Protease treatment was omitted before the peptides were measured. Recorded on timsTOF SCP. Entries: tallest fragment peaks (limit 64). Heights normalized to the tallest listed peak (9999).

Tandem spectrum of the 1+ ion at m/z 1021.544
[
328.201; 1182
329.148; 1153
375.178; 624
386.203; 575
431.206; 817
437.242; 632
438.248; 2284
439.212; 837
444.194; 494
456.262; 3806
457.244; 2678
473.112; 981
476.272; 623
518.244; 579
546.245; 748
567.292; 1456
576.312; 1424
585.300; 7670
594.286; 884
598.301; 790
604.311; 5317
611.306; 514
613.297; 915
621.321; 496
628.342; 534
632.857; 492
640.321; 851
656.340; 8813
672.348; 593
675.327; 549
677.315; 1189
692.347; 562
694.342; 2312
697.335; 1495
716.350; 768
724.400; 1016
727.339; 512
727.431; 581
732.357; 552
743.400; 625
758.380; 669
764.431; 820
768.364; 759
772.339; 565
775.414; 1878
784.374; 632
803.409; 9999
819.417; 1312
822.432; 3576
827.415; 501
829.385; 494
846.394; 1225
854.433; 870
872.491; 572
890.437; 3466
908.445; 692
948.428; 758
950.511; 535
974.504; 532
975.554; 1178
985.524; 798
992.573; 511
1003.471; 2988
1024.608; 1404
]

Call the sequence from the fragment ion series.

The precursor ion at m/z 1021.544 carries charge 1+, so its neutral mass is 1020.537 Da.

y ions: C-terminus first, starting mass water plus a proton (19.018):
y? 437.242: +418.224 = residues left unassigned
y? 694.342: +257.100 = perhaps A + W, or E + Q (order unknown)
y? 822.432: +128.090 = K
Mass difference, last y ion to MH+: 199.11 = perhaps A + Q (order unknown)

We read the b series from the N-terminus, starting from a proton (1.007):
b? 328.201: +327.194 = residues left unassigned
b? 456.262: +128.061 = Q
b? 585.300: +129.038 = E
b? 656.340: +71.040 = A
b? 803.409: +147.069 = F
b? 890.437: +87.028 = S
Final b -> MH+ less water: 113.10 = L/I

Combined: <199.11>KQEAFSL. These steps give only the mass of each gap. Each L may be isoleucine.

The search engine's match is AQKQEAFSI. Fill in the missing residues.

Gap 199.11 -> AQ (199.096)
The whole peptide comes to 1020.524 Da, against 1020.537 measured.

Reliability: 0.99
Ion assignments: 437.242 (y4), 694.342 (y6 +QE), 822.432 (y7 +K), 950.511 (y8 +Q), 328.201 (b3 +AQK), 456.262 (b4 +Q), 585.300 (b5 +E), 656.340 (b6 +A), 803.409 (b7 +F), 890.437 (b8 +S), 677.315 (y6-NH3), 438.248 (b4-H2O), 567.292 (b5-H2O), 628.342 (a6), 775.414 (a7), 329.148 (internal-QEA), 386.203 (internal-KQE), 457.244 (internal-KQEA)